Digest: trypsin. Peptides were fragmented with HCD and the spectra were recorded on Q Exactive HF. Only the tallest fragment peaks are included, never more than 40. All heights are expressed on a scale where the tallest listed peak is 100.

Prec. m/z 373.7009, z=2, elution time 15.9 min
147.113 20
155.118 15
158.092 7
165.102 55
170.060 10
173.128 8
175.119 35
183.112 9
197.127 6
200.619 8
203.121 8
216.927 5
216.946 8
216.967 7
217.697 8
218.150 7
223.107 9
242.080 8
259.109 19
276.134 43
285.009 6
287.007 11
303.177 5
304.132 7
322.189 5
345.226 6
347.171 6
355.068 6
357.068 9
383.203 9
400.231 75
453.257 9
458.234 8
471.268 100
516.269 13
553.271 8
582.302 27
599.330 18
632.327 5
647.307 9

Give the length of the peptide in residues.
A total of 7 residues.

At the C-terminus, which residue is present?
R (arginine).

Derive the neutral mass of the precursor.
745.387 Da, i.e. (m/z − 1.00728) × 2.

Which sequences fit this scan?
1. FQAPGAR, confident, 99%

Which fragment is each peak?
[(471.27, "y5"), (400.23, "y4"), (276.13, "b2"), (175.12, "y1"), (582.30, "y6-NH3"), (259.11, "b2-NH3"), (599.33, "y6"), (383.20, "y4-NH3"), (200.62, "y4^2"), (158.09, "y1-NH3"), (347.17, "b3"), (303.18, "y3")]

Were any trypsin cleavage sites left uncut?
None.

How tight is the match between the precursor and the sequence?
The error is +0.2 ppm relative to the theoretical m/z of 373.7008.